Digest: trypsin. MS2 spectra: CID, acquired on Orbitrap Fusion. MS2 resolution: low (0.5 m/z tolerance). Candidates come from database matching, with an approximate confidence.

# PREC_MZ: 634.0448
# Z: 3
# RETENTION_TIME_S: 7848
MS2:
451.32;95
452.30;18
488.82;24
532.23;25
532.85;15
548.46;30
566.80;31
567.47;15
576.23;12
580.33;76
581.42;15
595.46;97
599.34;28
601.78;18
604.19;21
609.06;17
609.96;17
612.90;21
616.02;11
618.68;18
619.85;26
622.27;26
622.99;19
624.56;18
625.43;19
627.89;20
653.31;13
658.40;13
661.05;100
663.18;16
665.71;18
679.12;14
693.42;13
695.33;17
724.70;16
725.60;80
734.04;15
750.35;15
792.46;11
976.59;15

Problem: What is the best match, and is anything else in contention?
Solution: [+304.2071]-SSLSIALSSGLEK[+304.2071] - high, 99%

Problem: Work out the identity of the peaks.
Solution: 451.32 -> y1 | 580.33 -> y2 | 693.42 -> y3 | 750.35 -> y4 | 792.46 -> b5 | 976.59 -> b7 | 488.82 -> b7^2 | 532.23 -> b8^2 | 661.05 -> b11^2 | 725.60 -> b12^2 | 566.80 -> b9-H2O^2 | 595.46 -> b10-H2O^2 | 452.30 -> y1 isotope | 581.42 -> y2 isotope

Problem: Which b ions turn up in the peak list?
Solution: b5, b7, b8, b11 and b12.

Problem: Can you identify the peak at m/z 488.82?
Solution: The signal at m/z 488.82 corresponds to b7^2, namely the first 7 residues (SSLSIAL), charge 2+.